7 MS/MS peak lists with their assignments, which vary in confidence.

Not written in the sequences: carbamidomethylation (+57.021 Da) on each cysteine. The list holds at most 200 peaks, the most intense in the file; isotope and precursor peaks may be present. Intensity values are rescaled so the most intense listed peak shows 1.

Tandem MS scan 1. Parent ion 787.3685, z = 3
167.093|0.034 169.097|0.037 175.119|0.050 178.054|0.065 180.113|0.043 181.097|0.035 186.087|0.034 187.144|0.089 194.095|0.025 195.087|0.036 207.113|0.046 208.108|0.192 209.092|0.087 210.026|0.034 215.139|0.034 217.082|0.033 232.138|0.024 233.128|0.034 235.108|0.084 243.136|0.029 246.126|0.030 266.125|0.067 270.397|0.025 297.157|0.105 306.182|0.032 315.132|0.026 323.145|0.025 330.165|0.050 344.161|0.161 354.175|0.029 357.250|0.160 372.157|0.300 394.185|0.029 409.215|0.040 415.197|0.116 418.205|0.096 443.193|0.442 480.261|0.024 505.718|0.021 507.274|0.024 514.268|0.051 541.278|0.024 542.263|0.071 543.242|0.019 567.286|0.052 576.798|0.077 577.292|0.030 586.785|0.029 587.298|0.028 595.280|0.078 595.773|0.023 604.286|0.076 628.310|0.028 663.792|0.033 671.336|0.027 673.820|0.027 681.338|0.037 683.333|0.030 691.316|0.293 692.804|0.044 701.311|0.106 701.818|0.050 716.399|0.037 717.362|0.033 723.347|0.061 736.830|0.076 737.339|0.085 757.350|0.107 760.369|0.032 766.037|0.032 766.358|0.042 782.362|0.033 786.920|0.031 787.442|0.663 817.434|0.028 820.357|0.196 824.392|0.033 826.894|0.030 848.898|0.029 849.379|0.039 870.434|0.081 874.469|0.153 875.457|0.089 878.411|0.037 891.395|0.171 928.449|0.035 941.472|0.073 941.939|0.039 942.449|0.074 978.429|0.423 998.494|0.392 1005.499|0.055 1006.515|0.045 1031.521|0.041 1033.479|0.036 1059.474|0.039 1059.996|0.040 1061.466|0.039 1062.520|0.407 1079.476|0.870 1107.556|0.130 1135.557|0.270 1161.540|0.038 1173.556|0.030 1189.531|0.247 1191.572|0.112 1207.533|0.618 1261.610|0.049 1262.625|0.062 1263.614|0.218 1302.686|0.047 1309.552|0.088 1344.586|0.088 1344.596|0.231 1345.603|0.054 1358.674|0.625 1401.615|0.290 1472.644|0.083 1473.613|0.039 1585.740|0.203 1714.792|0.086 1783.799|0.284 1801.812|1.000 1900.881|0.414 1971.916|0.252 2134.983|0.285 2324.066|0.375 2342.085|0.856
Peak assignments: y1 +R (175.12), y2 +G (232.14), y3++ +T(+27.99) (181.10), y4 +G (418.21), y5 +W (604.29), y6 +S (691.32), y7 +E (820.36), y8 +A (891.40), y9 +S (978.43), y10 +T (1079.48), y11 +Q (1207.53), y12 +H (1344.60), y13 +G (1401.62), y13++ (701.31), y14 +A (1472.64), y14++ (736.83), y15 +L (1585.74), y16 +E (1714.79), y17 +S (1801.81), y18 +V (1900.88), y19 +A (1971.92), y20 +Y (2134.98), y10-H2O (1061.47), y11-H2O (1189.53), y12-H2O++ (663.79), y13-NH3++ (692.80), y16-NH3++ (849.38), y17-H2O (1783.80), y18-H2O++ (941.94), y20-NH3++ (1059.47), b2-H2O (208.11), b2-NH3 (209.09), b3-NH3 (372.16), b4-NH3 (443.19), b5-H2O (541.28), b5-NH3 (542.26), b6-H2O (628.31), b7-H2O (757.35), b8-H2O (870.43), b9-H2O (941.47), b9-NH3 (942.45), b10-H2O (998.49), b11-H2O (1135.56), b12-H2O (1263.61), internal GH-CO (167.09), internal GH (195.09), internal YA-CO (207.11), internal EL-CO (215.14), internal SE (217.08), internal YA (235.11), internal EL (243.14), internal HQ (266.13), internal GHQ (323.15), internal SEL (330.17), internal AGHQ (394.19), y13++ iso1 (701.82), y12 iso1 (1345.60)
Assignment: QPYAVSELAGHQTSAESWGT(+27.99)GR
P(correct): 0.85
Molecular formula: C101H150N30O36; Mass error: +0.3 ppm; Backbone bonds with an ion: 20 of 21; Residues the ladder does not order: Q1-P2

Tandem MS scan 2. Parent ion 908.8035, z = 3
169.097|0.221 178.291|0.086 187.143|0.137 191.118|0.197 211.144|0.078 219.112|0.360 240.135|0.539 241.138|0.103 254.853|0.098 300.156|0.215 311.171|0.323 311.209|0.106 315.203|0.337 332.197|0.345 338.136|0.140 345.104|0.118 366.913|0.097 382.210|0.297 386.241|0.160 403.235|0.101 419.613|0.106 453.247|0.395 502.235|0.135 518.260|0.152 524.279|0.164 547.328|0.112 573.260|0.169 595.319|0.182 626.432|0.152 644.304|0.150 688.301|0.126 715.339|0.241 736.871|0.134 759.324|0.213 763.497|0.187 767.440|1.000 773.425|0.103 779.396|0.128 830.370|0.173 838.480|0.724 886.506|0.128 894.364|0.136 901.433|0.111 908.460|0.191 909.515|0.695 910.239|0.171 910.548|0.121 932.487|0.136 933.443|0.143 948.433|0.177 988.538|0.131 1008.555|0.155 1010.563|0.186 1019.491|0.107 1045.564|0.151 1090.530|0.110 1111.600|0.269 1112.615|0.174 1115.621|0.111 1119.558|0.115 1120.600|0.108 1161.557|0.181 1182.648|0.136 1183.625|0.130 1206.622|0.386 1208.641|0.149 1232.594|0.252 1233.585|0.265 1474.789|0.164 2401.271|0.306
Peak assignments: y3 +PAK (315.20), y4 +A (386.24), y9 (767.44), y10 +A (838.48), y12 +TA (1010.56), y13 +T (1111.60), y14 +A (1182.65), b2 +AF (219.11), b3 +L (332.20), b4 +A (403.24), b5 +D (518.26), b10 (1019.49), b11 +A (1090.53), b12 +A (1161.56), b13 +A (1232.59), y18-H2O (1474.79), y19-H2O++ (773.43), a2 (191.12), internal AAP (240.14), internal LAD (300.16), internal AAAP (311.17), internal PAAAA (382.21), internal PAAAAA (453.25), internal AAP iso1 (241.14)
Assignment: AFLADPS(+27.99)AFAAAAPAAAATTAAPAAAAAPAK
P(correct): 0.85
Molecular formula: C123H190N32O38; Mass error: -1.2 ppm; Backbone bonds with an ion: 15 of 30; Residues the ladder does not order: A1-F2, P6-A10, P14-A17, T20-A21, P23-A27, P29-K31

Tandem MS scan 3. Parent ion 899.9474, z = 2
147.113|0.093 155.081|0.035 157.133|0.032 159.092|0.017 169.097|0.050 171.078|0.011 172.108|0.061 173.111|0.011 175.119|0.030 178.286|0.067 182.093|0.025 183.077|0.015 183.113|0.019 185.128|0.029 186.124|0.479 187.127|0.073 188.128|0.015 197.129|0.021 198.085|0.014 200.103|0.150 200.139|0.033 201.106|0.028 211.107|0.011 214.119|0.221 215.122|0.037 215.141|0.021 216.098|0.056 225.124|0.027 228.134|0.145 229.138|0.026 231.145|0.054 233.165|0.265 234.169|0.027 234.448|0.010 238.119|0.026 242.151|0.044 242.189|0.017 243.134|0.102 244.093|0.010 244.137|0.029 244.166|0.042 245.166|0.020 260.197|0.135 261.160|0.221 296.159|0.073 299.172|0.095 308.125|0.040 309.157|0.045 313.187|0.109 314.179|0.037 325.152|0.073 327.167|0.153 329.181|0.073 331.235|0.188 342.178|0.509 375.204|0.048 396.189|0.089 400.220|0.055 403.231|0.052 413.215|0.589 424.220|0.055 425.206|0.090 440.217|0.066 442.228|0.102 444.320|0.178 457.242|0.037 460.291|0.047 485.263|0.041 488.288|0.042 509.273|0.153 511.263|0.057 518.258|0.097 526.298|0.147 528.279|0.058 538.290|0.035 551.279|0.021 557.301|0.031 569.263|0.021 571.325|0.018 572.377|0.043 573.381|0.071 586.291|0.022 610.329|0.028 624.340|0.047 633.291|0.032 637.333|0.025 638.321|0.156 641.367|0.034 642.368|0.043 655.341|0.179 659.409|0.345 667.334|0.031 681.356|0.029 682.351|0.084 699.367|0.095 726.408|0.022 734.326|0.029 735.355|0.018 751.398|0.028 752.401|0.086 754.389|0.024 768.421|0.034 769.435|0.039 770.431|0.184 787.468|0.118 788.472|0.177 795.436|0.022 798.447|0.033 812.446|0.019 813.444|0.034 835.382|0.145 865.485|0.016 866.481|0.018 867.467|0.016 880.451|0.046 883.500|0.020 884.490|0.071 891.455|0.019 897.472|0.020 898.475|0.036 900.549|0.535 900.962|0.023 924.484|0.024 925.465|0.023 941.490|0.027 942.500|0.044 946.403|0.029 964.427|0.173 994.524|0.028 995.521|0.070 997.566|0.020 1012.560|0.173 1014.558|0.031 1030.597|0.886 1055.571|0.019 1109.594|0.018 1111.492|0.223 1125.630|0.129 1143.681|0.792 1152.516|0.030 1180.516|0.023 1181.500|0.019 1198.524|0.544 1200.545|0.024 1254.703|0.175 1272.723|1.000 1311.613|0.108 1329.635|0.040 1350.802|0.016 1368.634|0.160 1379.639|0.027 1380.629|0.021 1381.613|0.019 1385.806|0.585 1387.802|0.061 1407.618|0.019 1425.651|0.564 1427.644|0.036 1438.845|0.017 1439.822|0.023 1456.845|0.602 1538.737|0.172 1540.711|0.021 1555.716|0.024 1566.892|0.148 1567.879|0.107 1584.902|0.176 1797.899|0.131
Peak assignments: y1 +R (175.12), y3 +S(+27.99)L (403.23), y4 +D (518.26), y5 +D (633.29), y6 +T (734.33), y7 +T (835.38), y8 +E (964.43), y9 +F (1111.49), y10 +S (1198.52), y11 +L (1311.61), y12 +G (1368.63), y13 +G (1425.65), y14 +I (1538.74), b2 +LF (261.16), b5 +IGG (488.29), y10-H2O (1180.52), y10-NH3 (1181.50), a2 (233.17), a5 (460.29), a2 iso1 (234.17)
Assignment: LFIGGLSFETTDDS(+27.99)LR
P(correct): 0.80

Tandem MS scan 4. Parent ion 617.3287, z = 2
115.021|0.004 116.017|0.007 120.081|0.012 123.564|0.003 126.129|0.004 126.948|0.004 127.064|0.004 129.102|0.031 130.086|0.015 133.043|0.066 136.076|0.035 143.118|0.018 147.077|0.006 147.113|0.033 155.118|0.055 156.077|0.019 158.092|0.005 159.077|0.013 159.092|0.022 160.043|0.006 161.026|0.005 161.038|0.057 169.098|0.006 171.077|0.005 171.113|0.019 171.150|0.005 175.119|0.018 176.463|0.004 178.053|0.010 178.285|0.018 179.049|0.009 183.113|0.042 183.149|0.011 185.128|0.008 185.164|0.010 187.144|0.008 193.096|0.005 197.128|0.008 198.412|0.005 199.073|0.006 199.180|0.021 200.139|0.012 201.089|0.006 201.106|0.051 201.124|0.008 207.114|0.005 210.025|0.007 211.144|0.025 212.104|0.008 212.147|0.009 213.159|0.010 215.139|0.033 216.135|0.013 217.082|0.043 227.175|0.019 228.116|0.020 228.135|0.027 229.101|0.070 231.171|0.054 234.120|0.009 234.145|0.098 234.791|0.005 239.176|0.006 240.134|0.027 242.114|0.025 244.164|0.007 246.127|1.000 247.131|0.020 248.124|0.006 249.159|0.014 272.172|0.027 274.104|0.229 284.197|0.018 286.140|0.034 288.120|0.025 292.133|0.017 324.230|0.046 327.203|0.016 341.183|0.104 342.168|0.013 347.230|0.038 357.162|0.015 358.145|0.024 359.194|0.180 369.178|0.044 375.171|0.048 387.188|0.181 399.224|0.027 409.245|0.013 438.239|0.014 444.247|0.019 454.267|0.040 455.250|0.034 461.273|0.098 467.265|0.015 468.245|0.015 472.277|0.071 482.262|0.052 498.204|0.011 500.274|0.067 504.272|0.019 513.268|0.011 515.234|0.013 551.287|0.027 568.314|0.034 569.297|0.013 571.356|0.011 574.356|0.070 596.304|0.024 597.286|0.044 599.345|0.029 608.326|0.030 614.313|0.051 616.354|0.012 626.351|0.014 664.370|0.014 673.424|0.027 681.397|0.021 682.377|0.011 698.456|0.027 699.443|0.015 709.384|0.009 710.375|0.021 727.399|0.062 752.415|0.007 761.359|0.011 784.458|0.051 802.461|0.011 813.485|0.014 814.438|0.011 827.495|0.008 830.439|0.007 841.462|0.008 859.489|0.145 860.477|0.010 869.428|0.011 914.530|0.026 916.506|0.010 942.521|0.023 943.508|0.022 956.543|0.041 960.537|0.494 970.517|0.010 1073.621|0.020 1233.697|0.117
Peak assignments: y1 +K (147.11), y2 +S (234.15), y3 +I (347.23), y4 +N (461.27), y5 +L (574.36), y6 +V (673.42), y7 +T(+27.99) (802.46), y8 +G (859.49), y9 +T (960.54), y10 +I (1073.62), b3 +CIT (375.17), y1-H2O (129.10), y1-NH3 (130.09), y2-H2O (216.14), y4-NH3 (444.25), y7-H2O (784.46), y9-H2O (942.52), y9-NH3 (943.51), b3-H2O (357.16), a1 (133.04), a2 (246.13), prec-H2O++ (608.33), internal TG (159.08), internal IS-H2O (183.11), internal VL-CO (185.16), internal IT-CO (187.14), internal IT-H2O (197.13), internal LN-CO (200.14), internal IS (201.12), internal VL (213.16), internal IT (215.14), internal LN (228.14), internal GT(+27.99)V (286.14), internal TGT(+27.99) (288.12), internal VLN (327.20), internal TGT(+27.99)V (387.19), internal GT(+27.99)VL (399.22), a2 iso1 (247.13)
Assignment: CITGT(+27.99)VLNISK
P(correct): 0.90
Molecular formula: C52H92N14O18S; Mass error: -0.5 ppm; Backbone bonds with an ion: 10 of 10; Residues the ladder does not order: none

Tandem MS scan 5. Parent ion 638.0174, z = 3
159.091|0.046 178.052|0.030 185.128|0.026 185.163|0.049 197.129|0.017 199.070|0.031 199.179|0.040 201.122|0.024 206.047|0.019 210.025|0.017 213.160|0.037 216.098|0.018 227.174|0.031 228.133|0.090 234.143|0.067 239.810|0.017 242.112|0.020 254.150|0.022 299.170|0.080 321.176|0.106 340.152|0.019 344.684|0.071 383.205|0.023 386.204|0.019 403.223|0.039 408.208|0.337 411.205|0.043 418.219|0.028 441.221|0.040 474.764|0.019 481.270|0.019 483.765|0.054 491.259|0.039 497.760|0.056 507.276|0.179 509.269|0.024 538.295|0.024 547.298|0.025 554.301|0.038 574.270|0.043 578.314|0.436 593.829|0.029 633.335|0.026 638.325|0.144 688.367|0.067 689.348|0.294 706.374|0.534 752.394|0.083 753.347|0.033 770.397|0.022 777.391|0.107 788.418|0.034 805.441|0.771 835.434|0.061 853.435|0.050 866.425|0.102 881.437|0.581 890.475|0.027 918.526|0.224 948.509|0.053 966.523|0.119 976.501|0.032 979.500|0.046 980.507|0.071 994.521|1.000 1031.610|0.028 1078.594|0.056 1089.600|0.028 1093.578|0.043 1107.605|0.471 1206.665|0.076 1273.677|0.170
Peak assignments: y2 +SK (234.14), y3 +S (321.18), y4 +S (408.21), y5 +V (507.28), y6 +A (578.31), y7 +Q (706.37), y8 +V (805.44), y8++ (403.22), y9 +I (918.53), y10 +L (1031.61), b6 (538.30), b8 +VS(+27.99) (752.39), b9 +E (881.44), b9++ (441.22), b10 +L (994.52), b10++ (497.76), b11 +I (1107.61), b11++ (554.30), b12 +V (1206.67), y7-H2O (688.37), y7-NH3 (689.35), y7-H2O++ (344.68), y8-NH3 (788.42), y17-NH3++ (835.43), b10-H2O (976.50), b11-H2O (1089.60), a9 (853.44), a10 (966.52), internal IV-CO (185.16), internal LI-CO (199.18), internal IV (213.16), internal LI (227.17), internal VQ (228.13), internal GPS (242.11), internal VQA (299.17), internal QAVS (386.20), internal PAGPSV (509.27)
Assignment: KPAGPSVS(+27.99)ELIVQAVSSSK
P(correct): 0.80
Alternative assignments: KPAGPS(+27.99)VSELIVQAVSSSK, 0.10
Positional isomers that this scan does not fully resolve.

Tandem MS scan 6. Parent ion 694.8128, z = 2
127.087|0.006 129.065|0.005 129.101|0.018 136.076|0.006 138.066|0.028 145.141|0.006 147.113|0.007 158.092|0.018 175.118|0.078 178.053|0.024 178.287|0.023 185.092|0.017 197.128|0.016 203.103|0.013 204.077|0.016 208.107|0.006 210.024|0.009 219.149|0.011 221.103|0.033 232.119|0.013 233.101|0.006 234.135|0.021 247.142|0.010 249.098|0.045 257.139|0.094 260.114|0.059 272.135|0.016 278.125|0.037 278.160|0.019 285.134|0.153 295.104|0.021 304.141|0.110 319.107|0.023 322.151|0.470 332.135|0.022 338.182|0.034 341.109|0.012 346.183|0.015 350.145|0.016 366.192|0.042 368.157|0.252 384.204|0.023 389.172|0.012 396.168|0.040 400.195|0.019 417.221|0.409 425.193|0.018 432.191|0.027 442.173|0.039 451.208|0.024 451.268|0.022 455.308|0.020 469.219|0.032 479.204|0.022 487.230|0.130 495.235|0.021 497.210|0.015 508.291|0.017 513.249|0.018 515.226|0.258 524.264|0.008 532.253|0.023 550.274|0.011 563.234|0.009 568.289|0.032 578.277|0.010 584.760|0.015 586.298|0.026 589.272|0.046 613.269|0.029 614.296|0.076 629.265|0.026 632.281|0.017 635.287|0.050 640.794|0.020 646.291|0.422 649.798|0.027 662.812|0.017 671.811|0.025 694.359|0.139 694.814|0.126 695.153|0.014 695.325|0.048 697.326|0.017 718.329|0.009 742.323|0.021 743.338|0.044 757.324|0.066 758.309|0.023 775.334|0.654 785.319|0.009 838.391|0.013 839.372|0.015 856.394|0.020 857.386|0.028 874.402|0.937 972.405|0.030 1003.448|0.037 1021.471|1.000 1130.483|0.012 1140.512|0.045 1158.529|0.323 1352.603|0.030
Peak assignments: y1 +R (175.12), y3 +GN (346.18), y4 +A (417.22), y5 +D (532.25), y6 +G (589.27), y7 +G (646.29), y8 +E (775.33), y9 +V (874.40), y10 +F (1021.47), y11 +H (1158.53), b3 +T(+27.99)TH (368.16), b4 +F (515.23), b5 +V (614.30), b6 +E (743.34), b8 +GG (857.39), b9 +D (972.41), y1-NH3 (158.09), y2-NH3 (272.14), y4-NH3 (400.20), y7-NH3 (629.27), y8-H2O (757.32), y8-NH3 (758.31), y9-H2O (856.39), y11-H2O (1140.51), b3-H2O (350.15), b4-H2O (497.21), b8-H2O (839.37), a2 (203.10), a4 (487.23), a5 (586.30), prec++ (694.81), internal AG (129.07), internal FV-CO (219.15), internal FV (247.14), internal HF-CO (257.14), internal HF (285.13), internal HFV (384.20), internal HFVE (513.25)
Assignment: T(+27.99)THFVEGGDAGNR
P(correct): 0.40
Alternative assignments: TT(+27.99)HFVEGGDAGNR, 0.40; (+27.99)-TTHFVEGGDAGNR, 0.05
Positional isomers that this scan does not fully resolve.

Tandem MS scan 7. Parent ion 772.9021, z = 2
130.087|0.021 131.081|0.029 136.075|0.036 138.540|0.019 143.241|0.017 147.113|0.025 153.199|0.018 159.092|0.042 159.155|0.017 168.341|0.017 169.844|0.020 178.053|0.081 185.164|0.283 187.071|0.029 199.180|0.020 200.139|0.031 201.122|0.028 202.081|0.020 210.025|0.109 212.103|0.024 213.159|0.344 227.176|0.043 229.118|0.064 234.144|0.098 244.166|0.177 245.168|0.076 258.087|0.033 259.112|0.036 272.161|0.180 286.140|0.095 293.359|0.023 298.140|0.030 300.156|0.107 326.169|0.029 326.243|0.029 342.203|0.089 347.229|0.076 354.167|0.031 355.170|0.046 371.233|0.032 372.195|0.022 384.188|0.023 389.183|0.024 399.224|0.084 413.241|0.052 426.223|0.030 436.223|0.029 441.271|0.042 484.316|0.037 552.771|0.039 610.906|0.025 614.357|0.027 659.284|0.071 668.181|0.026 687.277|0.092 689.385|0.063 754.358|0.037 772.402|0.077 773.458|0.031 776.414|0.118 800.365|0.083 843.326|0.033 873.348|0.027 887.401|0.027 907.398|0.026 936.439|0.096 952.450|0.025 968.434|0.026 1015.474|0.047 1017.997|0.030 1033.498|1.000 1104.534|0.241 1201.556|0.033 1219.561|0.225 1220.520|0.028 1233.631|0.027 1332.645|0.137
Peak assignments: y1 +K (147.11), y2 +S (234.14), y3 +I (347.23), y7 (689.39), y8 +S (776.41), y9 +C (936.44), y10 +P (1033.50), y11 +A (1104.53), y11++ (552.77), y12 +D (1219.56), y13 +L (1332.65), b2 +VL (213.16), b3 +L (326.24), b4 +D (441.27), y1-NH3 (130.09), y12-H2O (1201.56), a2 (185.16), internal DA (187.07), internal LL-CO (199.18), internal IS (201.12), internal LL (227.18), internal LD (229.12), internal T(+27.99)GV (286.14), internal LDA (300.16), internal LLD (342.20), internal T(+27.99)GVI (399.22), internal LLDA (413.24)
Assignment: VLLDAPCSGT(+27.99)GVISK
P(correct): 0.80

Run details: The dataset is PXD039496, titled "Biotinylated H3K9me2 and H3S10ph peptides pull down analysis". Sampled organism(s): Mus musculus. Cleaved with trypsin. Analysis was carried out on Orbitrap Fusion Lumos. Peaks come from MaxQuant's processed lists, in which most multiply charged fragments are given as 1+.